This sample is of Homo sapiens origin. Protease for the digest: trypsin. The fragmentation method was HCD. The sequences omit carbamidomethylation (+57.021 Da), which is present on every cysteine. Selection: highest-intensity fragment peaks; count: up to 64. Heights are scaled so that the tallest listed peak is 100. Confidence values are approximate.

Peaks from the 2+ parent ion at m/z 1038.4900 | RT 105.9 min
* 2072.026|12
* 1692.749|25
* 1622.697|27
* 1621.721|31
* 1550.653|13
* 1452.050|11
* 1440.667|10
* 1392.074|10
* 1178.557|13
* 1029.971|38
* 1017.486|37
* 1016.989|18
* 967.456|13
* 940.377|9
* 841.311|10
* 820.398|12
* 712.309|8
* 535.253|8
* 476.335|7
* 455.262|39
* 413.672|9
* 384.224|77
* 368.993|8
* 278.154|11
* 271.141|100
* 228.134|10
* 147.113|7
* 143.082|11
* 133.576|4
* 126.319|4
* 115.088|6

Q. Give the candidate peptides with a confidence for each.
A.
- [Carbamyl]-VQIAANEETQEREEQMK | very high

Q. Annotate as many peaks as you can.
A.
- 147.113: y1
- 278.154: y2
- 535.253: y4
- 820.398: y6
- 1178.557: y9
- 1621.721: y13
- 1692.749: y14
- 967.456: y16^2+
- 143.082: b1
- 271.141: b2
- 384.224: b3
- 455.262: b4
- 115.088: a1
- 1029.971: precursor-NH3^2+